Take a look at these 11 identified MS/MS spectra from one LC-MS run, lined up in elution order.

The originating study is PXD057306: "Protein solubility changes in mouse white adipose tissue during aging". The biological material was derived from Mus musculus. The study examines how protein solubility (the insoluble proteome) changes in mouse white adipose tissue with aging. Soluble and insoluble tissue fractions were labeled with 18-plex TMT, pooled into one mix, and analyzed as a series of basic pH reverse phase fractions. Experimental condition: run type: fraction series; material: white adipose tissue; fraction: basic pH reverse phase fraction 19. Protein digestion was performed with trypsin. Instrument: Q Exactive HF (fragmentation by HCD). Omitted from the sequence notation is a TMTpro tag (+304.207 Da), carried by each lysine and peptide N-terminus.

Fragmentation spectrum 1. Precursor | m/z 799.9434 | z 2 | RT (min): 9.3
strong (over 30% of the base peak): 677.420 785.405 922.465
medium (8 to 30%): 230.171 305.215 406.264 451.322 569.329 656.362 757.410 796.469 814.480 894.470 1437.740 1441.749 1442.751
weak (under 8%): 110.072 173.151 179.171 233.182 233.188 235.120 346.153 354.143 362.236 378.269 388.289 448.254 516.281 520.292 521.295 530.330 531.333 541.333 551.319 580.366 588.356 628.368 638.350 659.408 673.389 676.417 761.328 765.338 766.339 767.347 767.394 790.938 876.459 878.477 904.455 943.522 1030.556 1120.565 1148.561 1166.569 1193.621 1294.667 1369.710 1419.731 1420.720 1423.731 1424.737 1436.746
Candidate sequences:
  TYSEHPEK (confidence 0.99)
Formula: C59[13C]14H113N13[15N]4O22
Protein: Ceruloplasmin (Cp, Q61147)
Position in protein: 932-939
Taxon: Mus musculus
Assignments: 451.322 -> y1+; 580.366 -> y2+; 677.420 -> y3+; 814.480 -> y4+; 943.522 -> y5+; 1030.556 -> y6+; 1193.621 -> y7+; 406.264 -> b1+; 569.329 -> b2+; 656.362 -> b3+; 785.405 -> b4+; 922.465 -> b5+; 1148.561 -> b7+; 659.408 -> y3-H2O+; 796.469 -> y4-H2O+; 551.319 -> b2-H2O+; 638.350 -> b3-H2O+; 767.394 -> b4-H2O+; 904.455 -> b5-H2O+; 378.269 -> a1+; 541.333 -> a2+; 628.368 -> a3+; 757.410 -> a4+; 894.470 -> a5+; 1120.565 -> a7+; 790.938 -> p-H2O++; 235.120 -> int HP; 354.143 -> int SEH; 110.072 -> immonium H; 305.215 -> whole tag

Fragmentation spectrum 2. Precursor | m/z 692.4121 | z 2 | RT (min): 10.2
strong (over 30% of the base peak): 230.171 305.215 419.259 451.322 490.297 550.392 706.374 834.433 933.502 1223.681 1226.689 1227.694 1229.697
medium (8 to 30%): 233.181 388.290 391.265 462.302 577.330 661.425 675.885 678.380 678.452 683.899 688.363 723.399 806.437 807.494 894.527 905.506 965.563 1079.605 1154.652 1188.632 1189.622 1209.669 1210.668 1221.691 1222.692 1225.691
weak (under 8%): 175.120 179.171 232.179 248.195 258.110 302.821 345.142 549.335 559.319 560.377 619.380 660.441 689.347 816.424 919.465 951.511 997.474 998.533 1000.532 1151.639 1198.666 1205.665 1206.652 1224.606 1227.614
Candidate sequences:
  NASEQVK (confidence 0.99)
Formula: C47[13C]14H104N12[15N]4O19
Protein: Ketohexokinase (Khk, P97328)
Position in protein: 142-148
Taxon: Mus musculus
Assignments: 451.322 -> y1+; 550.392 -> y2+; 678.452 -> y3+; 807.494 -> y4+; 894.527 -> y5+; 965.563 -> y6+; 419.259 -> b1+; 490.297 -> b2+; 577.330 -> b3+; 706.374 -> b4+; 834.433 -> b5+; 933.502 -> b6+; 660.441 -> y3-H2O+; 661.425 -> y3-NH3+; 559.319 -> b3-H2O+; 688.363 -> b4-H2O+; 689.347 -> b4-NH3+; 816.424 -> b5-H2O+; 391.265 -> a1+; 462.302 -> a2+; 549.335 -> a3+; 678.380 -> a4+; 806.437 -> a5+; 905.506 -> a6+; 683.899 -> p-NH3++; 258.110 -> int EQ; 345.142 -> int SEQ; 305.215 -> whole tag

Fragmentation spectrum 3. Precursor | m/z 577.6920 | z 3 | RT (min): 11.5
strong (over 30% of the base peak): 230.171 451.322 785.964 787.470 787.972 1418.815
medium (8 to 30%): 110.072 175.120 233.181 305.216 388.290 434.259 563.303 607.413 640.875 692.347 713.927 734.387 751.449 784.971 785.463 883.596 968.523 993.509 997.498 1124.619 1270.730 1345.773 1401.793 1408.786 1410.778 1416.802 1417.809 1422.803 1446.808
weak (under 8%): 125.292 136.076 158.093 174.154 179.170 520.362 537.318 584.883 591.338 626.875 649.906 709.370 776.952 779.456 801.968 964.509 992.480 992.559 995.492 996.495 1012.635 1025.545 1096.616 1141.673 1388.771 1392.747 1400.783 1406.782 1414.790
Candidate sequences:
  EEEKGVK (confidence 0.90)
Formula: C58[13C]21H134N12[15N]6O23
Protein: Caldesmon 1 (Cald1, E9QA15)
Position in protein: 414-420
Taxon: Mus musculus
Assignments: 451.322 -> y1+; 607.413 -> y3+; 520.362 -> y4++; 584.883 -> y5++; 434.259 -> b1+; 563.303 -> b2+; 692.347 -> b3+; 591.338 -> b5++; 640.875 -> b6++; 305.216 -> whole tag

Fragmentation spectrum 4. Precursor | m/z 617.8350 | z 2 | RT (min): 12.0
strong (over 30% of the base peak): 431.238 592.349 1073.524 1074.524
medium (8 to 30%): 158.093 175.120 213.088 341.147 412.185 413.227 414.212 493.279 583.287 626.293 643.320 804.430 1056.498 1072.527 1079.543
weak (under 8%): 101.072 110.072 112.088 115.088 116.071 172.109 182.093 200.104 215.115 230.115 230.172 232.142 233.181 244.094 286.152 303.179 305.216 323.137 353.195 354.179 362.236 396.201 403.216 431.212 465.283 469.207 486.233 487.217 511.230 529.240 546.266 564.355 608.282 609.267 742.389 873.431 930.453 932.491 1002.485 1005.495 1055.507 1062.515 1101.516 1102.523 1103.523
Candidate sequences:
  GMVPDQAGR (confidence 0.99)
Formula: C45[13C]7H88N14[15N]2O16S
Protein: Galectin (Lgals7, Q9CRB1)
Position in protein: 24-32
Taxon: Mus musculus
Assignments: 175.120 -> y1+; 232.142 -> y2+; 303.179 -> y3+; 431.238 -> y4+; 546.266 -> y5+; 643.320 -> y6+; 742.389 -> y7+; 873.431 -> y8+; 362.236 -> b1+; 493.279 -> b2+; 592.349 -> b3+; 804.430 -> b5+; 932.491 -> b6+; 158.093 -> y1-NH3+; 215.115 -> y2-NH3+; 286.152 -> y3-NH3+; 413.227 -> y4-H2O+; 414.212 -> y4-NH3+; 529.240 -> y5-NH3+; 626.293 -> y6-NH3+; 465.283 -> a2+; 564.355 -> a3+; 172.109 -> int QA-CO; 200.104 -> int QA; 213.088 -> int PD; 244.094 -> int DQ; 341.147 -> int PDQ; 412.185 -> int PDQA; 469.207 -> int PDQAG; 101.072 -> immonium Q; 112.088 -> immonium R-NH3; 305.216 -> whole tag

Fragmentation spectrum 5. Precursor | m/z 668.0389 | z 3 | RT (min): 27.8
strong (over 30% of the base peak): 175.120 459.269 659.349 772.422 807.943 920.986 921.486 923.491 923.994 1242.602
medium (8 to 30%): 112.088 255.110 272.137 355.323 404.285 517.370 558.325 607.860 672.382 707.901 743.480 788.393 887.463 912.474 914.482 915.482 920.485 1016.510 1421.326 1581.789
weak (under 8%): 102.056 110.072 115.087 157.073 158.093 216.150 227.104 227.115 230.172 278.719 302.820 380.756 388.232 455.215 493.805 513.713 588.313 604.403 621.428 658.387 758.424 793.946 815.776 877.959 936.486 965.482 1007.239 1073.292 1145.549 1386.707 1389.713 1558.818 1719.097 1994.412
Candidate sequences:
  GVALPETIEEAENLGR (confidence 0.85)
  VGALPETIEEAENLGR (confidence 0.05)
These differ by one swap of neighbours.
Formula: C80[13C]7H145N21[15N]2O30
Protein: Solute carrier family 22 member 1 (Slc22a1, O08966)
Position in protein: 519-534
Taxon: Mus musculus
Assignments (best match): 175.120 -> y1+; 459.269 -> y4+; 588.313 -> y5+; 659.349 -> y6+; 788.393 -> y7+; 158.093 -> y1-NH3+; 1242.602 -> y11-H2O+; 102.056 -> immonium E; 112.088 -> immonium R-NH3

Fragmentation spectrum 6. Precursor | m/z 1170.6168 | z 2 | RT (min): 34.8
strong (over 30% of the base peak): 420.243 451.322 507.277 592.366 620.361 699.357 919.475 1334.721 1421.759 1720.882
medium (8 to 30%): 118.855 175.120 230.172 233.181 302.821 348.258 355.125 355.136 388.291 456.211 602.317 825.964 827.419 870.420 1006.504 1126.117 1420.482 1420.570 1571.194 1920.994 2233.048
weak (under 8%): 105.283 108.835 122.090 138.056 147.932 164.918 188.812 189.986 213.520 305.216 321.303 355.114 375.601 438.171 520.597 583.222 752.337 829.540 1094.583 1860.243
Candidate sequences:
  DSLPSDSPPITVQPQANNR (confidence 0.90)
Formula: C93[13C]7H163N27[15N]2O35
Protein: Late secretory pathway protein AVL9 homolog (Avl9, Q80U56)
Position in protein: 362-380
Taxon: Mus musculus
Assignments: 175.120 -> y1+; 699.357 -> y6+; 827.419 -> y7+; 1334.721 -> y12+; 1421.759 -> y13+; 1720.882 -> y16+; 1920.994 -> y18+; 420.243 -> b1+; 507.277 -> b2+; 620.361 -> b3+; 919.475 -> b6+; 1006.504 -> b7+; 592.366 -> a3+; 305.216 -> whole tag

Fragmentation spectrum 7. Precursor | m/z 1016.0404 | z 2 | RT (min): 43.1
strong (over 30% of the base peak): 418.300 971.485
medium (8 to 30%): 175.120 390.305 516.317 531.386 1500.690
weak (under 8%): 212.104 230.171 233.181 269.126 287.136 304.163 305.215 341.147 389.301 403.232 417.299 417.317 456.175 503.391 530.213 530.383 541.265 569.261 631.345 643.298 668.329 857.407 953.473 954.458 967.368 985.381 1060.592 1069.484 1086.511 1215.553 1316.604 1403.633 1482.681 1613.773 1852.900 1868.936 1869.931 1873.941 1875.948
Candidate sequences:
  IIPSTEDPNEDIVER (confidence 0.99)
Formula: C81[13C]7H144N20[15N]2O32
Protein: Immunoglobulin J chain (Jchain, P01592)
Position in protein: 43-57
Taxon: Mus musculus
Assignments: 175.120 -> y1+; 304.163 -> y2+; 403.232 -> y3+; 516.317 -> y4+; 631.345 -> y5+; 971.485 -> y8+; 1086.511 -> y9+; 1215.553 -> y10+; 1316.604 -> y11+; 1403.633 -> y12+; 1500.690 -> y13+; 1613.773 -> y14+; 418.300 -> b1+; 531.386 -> b2+; 1060.592 -> b7+; 287.136 -> y2-NH3+; 857.407 -> y7-NH3+; 953.473 -> y8-H2O+; 954.458 -> y8-NH3+; 1069.484 -> y9-NH3+; 1482.681 -> y13-H2O+; 390.305 -> a1+; 503.391 -> a2+; 212.104 -> int PN; 341.147 -> int PNE; 456.175 -> int EDPN; 530.213 -> int PSTED; 569.261 -> int PNEDI; 668.329 -> int PNEDIV; 305.215 -> whole tag

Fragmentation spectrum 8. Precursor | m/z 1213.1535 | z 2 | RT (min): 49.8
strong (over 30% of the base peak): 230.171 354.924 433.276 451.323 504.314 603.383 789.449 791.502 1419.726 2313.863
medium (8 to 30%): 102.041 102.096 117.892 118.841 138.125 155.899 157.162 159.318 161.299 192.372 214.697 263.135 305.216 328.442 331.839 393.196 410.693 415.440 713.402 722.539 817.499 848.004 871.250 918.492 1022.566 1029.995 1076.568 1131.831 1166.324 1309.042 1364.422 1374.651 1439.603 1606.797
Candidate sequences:
  QAVGEEPDEDLFPTAAK (confidence 0.99)
Formula: C95[13C]14H171N21[15N]4O36
Protein: Suppressor of SWI4 1 homolog (Ppan, Q91YU8)
Position in protein: 391-407
Taxon: Mus musculus
Assignments: 451.323 -> y1+; 791.502 -> y5+; 433.276 -> b1+; 504.314 -> b2+; 603.383 -> b3+; 789.449 -> b5+; 918.492 -> b6+; 1374.651 -> b10+; 305.216 -> whole tag

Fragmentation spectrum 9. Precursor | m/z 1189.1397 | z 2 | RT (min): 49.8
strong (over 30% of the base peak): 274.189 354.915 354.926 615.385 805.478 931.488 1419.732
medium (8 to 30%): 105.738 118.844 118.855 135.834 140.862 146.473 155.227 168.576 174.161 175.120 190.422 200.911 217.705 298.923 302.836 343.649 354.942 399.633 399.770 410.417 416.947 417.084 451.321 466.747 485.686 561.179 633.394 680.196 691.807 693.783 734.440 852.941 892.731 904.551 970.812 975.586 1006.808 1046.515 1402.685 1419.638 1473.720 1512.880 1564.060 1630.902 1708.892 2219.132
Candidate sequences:
  GTGLTAVAVQEDNSDVIEVR (confidence 0.99)
Formula: C94[13C]7H170N26[15N]2O37
Protein: Sushi domain-containing protein 2 (Susd2, Q9DBX3)
Position in protein: 497-516
Taxon: Mus musculus
Assignments: 175.120 -> y1+; 274.189 -> y2+; 615.385 -> y5+; 931.488 -> y8+; 1046.515 -> y9+; 1402.685 -> y12+; 1473.720 -> y13+; 633.394 -> b4+; 734.440 -> b5+; 805.478 -> b6+; 904.551 -> b7+; 975.586 -> b8+

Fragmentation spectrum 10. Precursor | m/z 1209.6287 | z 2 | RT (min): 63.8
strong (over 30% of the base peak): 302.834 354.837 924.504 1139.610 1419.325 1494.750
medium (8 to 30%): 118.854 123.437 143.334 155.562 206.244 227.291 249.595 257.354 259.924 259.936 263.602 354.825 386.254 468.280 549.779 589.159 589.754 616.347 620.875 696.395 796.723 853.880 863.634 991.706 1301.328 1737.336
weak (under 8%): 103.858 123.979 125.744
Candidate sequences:
  YVELDPEEPPSLEELQAR (confidence 0.90)
Formula: C101[13C]7H169N23[15N]2O37
Assignments: 616.347 -> y5+; 1139.610 -> y10+; 1494.750 -> y13+; 468.280 -> b1+; 696.395 -> b3+; 924.504 -> b5+

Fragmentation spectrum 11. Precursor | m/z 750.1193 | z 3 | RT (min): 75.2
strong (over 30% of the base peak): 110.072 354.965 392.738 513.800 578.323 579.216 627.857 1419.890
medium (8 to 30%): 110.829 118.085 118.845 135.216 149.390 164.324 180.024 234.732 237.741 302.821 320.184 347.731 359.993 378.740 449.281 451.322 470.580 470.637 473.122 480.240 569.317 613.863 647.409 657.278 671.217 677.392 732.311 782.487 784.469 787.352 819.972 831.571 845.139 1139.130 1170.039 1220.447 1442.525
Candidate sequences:
  ALTGHLEEVVLAM[Oxidation]LK (confidence 0.99)
Formula: C89[13C]14H176N20[15N]4O28S
Protein: Annexin A1 (Anxa1, P10107)
Position in protein: 99-113
Taxon: Mus musculus
Assignments: 451.322 -> y1+; 782.487 -> y4+; 647.409 -> b4+; 784.469 -> b5+; 392.738 -> b5++; 449.281 -> b6++; 513.800 -> b7++; 578.323 -> b8++; 627.857 -> b9++; 677.392 -> b10++; 831.571 -> y5-CH4SO+; 569.317 -> b8-H2O++; 110.072 -> immonium H